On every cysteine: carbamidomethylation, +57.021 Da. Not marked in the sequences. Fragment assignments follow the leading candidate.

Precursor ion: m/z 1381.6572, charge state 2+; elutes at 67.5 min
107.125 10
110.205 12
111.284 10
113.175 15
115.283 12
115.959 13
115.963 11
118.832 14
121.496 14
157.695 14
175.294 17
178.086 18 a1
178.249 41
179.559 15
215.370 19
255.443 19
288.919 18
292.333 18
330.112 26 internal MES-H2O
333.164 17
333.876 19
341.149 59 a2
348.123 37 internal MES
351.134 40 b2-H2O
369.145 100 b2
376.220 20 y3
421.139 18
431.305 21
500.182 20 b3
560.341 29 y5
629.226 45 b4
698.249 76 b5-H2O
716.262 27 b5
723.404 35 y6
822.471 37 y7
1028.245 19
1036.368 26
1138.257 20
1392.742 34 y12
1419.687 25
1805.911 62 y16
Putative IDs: {"[Acetyl]-YYMESIQPDSNPTCLVVYALTQK": "toss-up, 40%", "another sequence or form": "toss-up, 60%"}
Observed mass: 2761.300 Da

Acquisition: This sample is of Prevotella intermedia ATCC 25611 = DSM 20706 origin. Recorded for this sample: strain: ATCC 25611. Peptides were produced with trypsin as the protease. Instrument of acquisition: Orbitrap Fusion Lumos.